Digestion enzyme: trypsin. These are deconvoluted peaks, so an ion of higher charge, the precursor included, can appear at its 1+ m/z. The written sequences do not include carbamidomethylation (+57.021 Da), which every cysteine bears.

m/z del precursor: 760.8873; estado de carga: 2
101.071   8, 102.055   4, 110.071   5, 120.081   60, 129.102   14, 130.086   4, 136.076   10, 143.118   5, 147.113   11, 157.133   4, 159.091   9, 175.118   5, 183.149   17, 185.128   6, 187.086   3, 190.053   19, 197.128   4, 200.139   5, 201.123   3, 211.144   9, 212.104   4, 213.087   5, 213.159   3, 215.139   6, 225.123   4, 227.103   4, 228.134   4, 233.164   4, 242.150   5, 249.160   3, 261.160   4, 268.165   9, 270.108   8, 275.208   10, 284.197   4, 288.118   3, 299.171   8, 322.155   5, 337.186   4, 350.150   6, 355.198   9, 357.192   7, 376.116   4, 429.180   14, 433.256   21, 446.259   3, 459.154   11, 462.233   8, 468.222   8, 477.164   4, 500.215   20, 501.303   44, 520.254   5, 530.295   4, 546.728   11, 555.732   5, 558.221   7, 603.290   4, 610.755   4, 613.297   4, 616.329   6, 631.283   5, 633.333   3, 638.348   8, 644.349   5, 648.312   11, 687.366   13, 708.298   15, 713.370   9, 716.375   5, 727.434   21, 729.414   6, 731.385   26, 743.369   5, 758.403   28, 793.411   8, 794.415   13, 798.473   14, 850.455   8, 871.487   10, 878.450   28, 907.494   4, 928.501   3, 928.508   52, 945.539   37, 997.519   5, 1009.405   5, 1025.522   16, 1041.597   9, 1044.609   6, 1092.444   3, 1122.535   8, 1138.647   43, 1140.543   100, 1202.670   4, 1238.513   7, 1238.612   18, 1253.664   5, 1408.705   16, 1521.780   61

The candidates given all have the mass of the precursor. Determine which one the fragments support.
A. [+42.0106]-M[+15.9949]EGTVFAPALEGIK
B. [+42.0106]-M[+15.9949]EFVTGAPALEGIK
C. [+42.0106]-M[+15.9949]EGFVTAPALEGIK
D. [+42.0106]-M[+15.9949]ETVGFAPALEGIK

Selected: A, [+42.0106]-M[+15.9949]EGTVFAPALEGIK. Matched b and y ions by option: 10 for A, 6 for B, 7 for C and 7 for D.

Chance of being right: 99%
Assignments: 120.081 = imm(F); 928.508 = y9-NH3; 945.539 = y9; 727.434 = y7; 190.053 = b1; 798.473 = y8; 129.102 = y1-H2O; 147.113 = y1; 459.154 = b4-H2O; 270.108 = int EGT-H2O; 558.221 = b5-H2O; 1044.609 = y10; 130.086 = y1-NH3; 477.164 = b4; 376.116 = b3; 102.055 = imm(E); 1202.670 = y12; 446.259 = y4; 288.118 = int EGT